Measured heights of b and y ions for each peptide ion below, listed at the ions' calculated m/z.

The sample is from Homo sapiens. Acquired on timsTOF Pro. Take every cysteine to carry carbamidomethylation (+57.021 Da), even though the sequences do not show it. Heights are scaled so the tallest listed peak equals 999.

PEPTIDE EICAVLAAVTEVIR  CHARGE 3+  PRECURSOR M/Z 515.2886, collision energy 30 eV
{387.271, 337} y3
{474.202, 248} b4
{516.314, 414} y4
{573.270, 274} b5
{617.362, 999} y5
{686.354, 153} b6
{716.430, 204} y6
{757.391, 242} b7
{787.467, 140} y7
{858.504, 305} y8
{971.588, 318} y9
{1070.657, 153} y10

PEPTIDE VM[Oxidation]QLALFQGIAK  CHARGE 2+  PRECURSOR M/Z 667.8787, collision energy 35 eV
{218.150, 494} y2
{247.111, 310} b2
{331.234, 310} y3
{375.170, 626} b3
{388.255, 259} y4
{488.254, 323} b4
{516.314, 649} y5
{559.291, 161} b5
{663.382, 999} y6
{672.375, 145} b6
{776.466, 404} y7
{819.443, 71} b7
{847.504, 683} y8
{960.588, 632} y9
{1004.523, 128} b9
{1088.646, 276} y10
{1117.607, 44} b10

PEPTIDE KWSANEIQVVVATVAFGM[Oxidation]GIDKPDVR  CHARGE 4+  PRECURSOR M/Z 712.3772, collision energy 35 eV
{274.187, 999} y2
{307.685, 350} y5²⁺
{358.672, 206} b6²⁺
{389.214, 82} y3
{402.214, 213} b3
{415.214, 501} b7²⁺
{450.251, 227} y8²⁺
{473.251, 82} b4
{479.243, 865} b8²⁺
{486.267, 889} y4
{523.769, 220} y9²⁺
{528.777, 549} b9²⁺
{552.279, 244} y10²⁺
{578.311, 357} b10²⁺
{587.294, 244} b5
{614.362, 625} y5
{625.814, 254} y11²⁺
{627.846, 247} b11²⁺
{661.332, 440} y12²⁺
{663.364, 127} b12²⁺
{710.866, 470} y13²⁺
{713.888, 165} b13²⁺
{716.336, 968} b6
{729.389, 357} y6
{761.390, 319} y14²⁺
{763.422, 117} b14²⁺
{796.909, 336} y15²⁺
{829.420, 955} b7
{842.473, 244} y7
{846.443, 645} y16²⁺
{872.475, 82} b16²⁺
{895.977, 189} y17²⁺
{899.495, 93} y8
{945.511, 175} y18²⁺
{957.479, 679} b8
{1009.541, 306} y19²⁺
{1046.530, 264} y9
{1056.547, 391} b9
{1059.556, 137} b20²⁺
{1103.551, 254} y10
{1155.616, 89} b10
{1187.625, 216} y22²⁺
{1250.620, 51} y11
{1321.657, 336} y12
{1325.721, 93} b12